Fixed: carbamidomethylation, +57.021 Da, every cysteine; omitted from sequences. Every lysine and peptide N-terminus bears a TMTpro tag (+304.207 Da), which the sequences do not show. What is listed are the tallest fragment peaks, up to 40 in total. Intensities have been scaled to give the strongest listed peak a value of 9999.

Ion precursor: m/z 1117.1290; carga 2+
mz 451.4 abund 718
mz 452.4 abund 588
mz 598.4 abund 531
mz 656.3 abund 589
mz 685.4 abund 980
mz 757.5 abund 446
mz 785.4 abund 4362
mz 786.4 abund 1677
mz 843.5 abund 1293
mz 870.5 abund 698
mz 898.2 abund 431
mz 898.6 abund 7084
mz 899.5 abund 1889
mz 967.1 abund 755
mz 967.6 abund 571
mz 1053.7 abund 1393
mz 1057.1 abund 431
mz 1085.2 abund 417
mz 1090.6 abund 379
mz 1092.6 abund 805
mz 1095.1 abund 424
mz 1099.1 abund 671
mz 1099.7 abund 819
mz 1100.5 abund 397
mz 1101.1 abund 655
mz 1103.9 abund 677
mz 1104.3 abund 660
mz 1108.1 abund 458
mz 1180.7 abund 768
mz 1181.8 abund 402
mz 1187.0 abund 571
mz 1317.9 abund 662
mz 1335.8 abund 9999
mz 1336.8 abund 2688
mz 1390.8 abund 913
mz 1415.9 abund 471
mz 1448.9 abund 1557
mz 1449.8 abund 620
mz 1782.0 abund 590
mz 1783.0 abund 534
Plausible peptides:
* FGFELPQGPLGTSFK - near certain, 99%
Chemical formula: C94[13C]14H163N19[15N]4O27
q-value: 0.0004
Fragment assignments: y10 (1335.8); b5 (898.6); b4 (785.4); y10 iso1 (1336.8); b5 iso1 (899.5); y11 (1448.9); y7 (1053.7); y5 (843.5); y3 (685.4); b10 (1390.8); y8-H2O (1092.6); b8 (1180.7); y1 (451.4); a5 (870.5); y10-H2O (1317.9); y11 iso1 (1449.8); y14 (1782.0); b3 (656.3); b1 (452.4); a6 (967.6); b14 (1783.0); y2 (598.4); precursor-H2O++ (1108.1); a4 (757.5); b8 iso1 (1181.8)

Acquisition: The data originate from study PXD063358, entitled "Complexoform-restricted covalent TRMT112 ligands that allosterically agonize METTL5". The sample was sourced from Homo sapiens. Sample details: strain: Ramos; material: cells; extract: streptavidin enrichment of probe-labelled proteins (protein-directed ABPP); method: TMT multiplex, MS3, Orbitrap; multiplexed conditions: DMSO or competitors FWG-1A, FWG-1B, FWG-2A, FWG-2B (50 µM, 3 h) followed by alkyne probes FWG-3A, FWG-3B, FWG-4A, FWG-4B (10 µM, 1 h); fraction: 01. The protease used was trypsin. Fragmentation technique: CID. Expect fragment mass errors of up to 0.5 m/z.